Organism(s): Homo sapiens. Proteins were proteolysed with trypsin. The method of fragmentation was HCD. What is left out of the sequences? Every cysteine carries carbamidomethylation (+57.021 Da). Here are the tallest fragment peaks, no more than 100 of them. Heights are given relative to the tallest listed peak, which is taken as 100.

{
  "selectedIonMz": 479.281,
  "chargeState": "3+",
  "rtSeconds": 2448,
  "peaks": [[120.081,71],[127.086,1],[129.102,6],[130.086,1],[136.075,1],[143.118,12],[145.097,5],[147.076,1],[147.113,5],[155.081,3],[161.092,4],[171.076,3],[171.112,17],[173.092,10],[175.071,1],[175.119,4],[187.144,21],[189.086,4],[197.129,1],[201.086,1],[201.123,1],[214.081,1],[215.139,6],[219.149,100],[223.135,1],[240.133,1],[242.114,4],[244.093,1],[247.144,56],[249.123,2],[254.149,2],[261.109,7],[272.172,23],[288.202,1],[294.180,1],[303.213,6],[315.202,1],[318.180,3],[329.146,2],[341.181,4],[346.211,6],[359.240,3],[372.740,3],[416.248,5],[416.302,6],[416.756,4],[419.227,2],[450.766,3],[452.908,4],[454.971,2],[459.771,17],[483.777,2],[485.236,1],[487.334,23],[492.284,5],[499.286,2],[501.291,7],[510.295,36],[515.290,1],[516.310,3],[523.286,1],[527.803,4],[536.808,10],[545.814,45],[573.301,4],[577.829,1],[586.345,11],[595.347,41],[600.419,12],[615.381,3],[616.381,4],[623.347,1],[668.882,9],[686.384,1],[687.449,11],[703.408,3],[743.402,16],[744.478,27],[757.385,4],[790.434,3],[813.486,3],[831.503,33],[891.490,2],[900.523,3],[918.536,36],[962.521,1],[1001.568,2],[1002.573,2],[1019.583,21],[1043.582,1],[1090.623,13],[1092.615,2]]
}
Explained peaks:
| m/z | ion |
|---|---|
| 147.11 | y1+ |
| 303.21 | y2+ |
| 416.30 | y3+ |
| 487.33 | y4+ |
| 600.42 | y5+ |
| 687.45 | y6+ |
| 744.48 | y7+ |
| 372.74 | y7++ |
| 831.50 | y8+ |
| 918.54 | y9+ |
| 459.77 | y9++ |
| 1019.58 | y10+ |
| 510.30 | y10++ |
| 1090.62 | y11+ |
| 545.81 | y11++ |
| 595.35 | y12++ |
| 668.88 | y13++ |
| 247.14 | b2+ |
| 346.21 | b3+ |
| 129.10 | y1-H2O+ |
| 130.09 | y1-NH3+ |
| 813.49 | y8-H2O+ |
| 900.52 | y9-H2O+ |
| 450.77 | y9-H2O++ |
| 1001.57 | y10-H2O+ |
| 501.29 | y10-H2O++ |
| 536.81 | y11-H2O++ |
| 586.35 | y12-H2O++ |
| 219.15 | a2+ |
| 143.12 | int. VA-CO |
| 145.10 | int. AT-CO |
| 147.08 | int. SS-CO |
| 155.08 | int. AT-H2O |
| 161.09 | int. TS-CO |
| 171.08 | int. TS-H2O |
| 171.11 | int. VA |
| 173.09 | int. AT |
| 175.07 | int. SS |
| 189.09 | int. TS |
| 201.12 | int. SI |
| 318.18 | int. FVA |
| 419.23 | int. FVAT |
| 120.08 | immonium F |
| 1002.57 | y10-H2O+ isotope |
Ranked matches: {"VFVATSSGSIAIRK": "very high"}
Modifications: none | Calculated monoisotopic mass: 1434.8195 Da | Matched intensity: 80% | Bonds covered: 13 of 13 | Observed mass: 1434.821 Da | Order taken from the database: none